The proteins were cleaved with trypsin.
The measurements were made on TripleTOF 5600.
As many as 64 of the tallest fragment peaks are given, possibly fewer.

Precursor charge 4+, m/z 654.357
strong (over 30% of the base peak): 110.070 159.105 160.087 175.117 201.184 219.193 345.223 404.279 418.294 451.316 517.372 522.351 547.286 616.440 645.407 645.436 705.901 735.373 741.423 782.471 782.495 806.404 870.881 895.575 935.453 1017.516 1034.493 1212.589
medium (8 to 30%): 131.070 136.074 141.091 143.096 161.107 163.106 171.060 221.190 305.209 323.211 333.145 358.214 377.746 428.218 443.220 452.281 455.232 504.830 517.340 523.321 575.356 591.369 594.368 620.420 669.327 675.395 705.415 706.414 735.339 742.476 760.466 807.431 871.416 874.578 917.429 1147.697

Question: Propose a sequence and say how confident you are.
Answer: [+304.2054]-LVQHILGTEDAVVEATSSDAVR - 0.99

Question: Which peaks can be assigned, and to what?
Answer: 175.117 y1+, 345.223 y3+, 547.286 y5+, 735.373 y7+, 806.404 y8+, 935.453 y9+, 1034.493 y10+, 418.294 b1+, 517.372 b2+, 645.436 b3+, 782.471 b4+, 895.575 b5+, 504.830 b6++, 705.901 b10++, 741.423 b11++, 443.220 y4-NH3+, 917.429 y9-H2O+, 575.356 b8-NH3++, 110.070 H immonium